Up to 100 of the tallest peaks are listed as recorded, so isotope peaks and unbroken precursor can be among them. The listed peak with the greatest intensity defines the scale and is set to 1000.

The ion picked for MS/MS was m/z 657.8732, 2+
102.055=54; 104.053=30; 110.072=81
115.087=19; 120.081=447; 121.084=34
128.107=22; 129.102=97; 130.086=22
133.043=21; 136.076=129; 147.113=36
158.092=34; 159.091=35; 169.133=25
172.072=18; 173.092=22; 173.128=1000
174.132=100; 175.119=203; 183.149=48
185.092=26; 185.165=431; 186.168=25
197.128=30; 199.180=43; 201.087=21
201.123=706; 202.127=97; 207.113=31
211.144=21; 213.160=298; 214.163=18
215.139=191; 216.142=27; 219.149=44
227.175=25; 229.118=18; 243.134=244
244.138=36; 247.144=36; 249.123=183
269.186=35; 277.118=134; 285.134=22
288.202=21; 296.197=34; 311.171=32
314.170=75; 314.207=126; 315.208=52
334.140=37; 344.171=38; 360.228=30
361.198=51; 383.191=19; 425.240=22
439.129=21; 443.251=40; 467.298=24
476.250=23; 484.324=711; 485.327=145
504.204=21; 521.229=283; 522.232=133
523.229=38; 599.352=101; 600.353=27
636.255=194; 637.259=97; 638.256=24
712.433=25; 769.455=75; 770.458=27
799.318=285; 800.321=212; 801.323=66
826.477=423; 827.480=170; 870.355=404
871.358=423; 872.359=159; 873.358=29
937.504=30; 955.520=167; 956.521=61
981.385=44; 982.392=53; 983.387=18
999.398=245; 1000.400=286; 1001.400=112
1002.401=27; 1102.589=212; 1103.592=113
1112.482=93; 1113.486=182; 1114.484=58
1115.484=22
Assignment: IVFEGGIDPVLR
Confidence in the match: confident, 98%
Modified residues: none
Monoisotopic mass: 1313.7343 Da
Precursor error: -1.9 ppm
Matched intensity: 34%
Cleavages seen: 9 of 11
Neutral mass: 1313.732 Da
Residues whose order the peaks leave open: I1-V2, P9-V10
Ions assigned: 175.119 (y1 +R), 288.202 (y2 +L), 484.324 (y4 +PV), 599.352 (y5 +D), 712.433 (y6 +I), 769.455 (y7 +G), 826.477 (y8 +G), 955.520 (y9 +E), 1102.589 (y10 +F), 213.160 (b2 +IV), 360.228 (b3 +F), 158.092 (y1-NH3), 467.298 (y4-NH3), 937.504 (y9-H2O), 185.165 (a2), 334.140 (internal FEG), 383.191 (internal GIDP), 425.240 (internal IDPV), 102.055 (imm(E)), 120.081 (imm(F)), 121.084 (imm(F) M+1), 186.168 (a2 M+1), 214.163 (b2 M+1), 485.327 (y4 M+1), 600.353 (y5 M+1), 770.458 (y7 M+1), 827.480 (y8 M+1), 956.521 (y9 M+1), 1103.592 (y10 M+1)
Probably mixed in: SLLEAYDC[Carbamidomethyl]WR, 2+, precursor 656.80. Ions: 201.123 (b2), 314.207 (b3), 361.198 (y2), 443.251 (b4), 521.229 (y3), 636.255 (y4), 799.318 (y5), 870.355 (y6), 999.398 (y7), 1112.482 (y8)

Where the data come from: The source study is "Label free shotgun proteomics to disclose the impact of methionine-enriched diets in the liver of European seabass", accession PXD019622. The biological material was derived from Dicentrarchus labrax. Conditions of this sample: material: liver; time: 85 days of feeding. Peptides were produced with trypsin as the protease. Spectrometer: Q Exactive.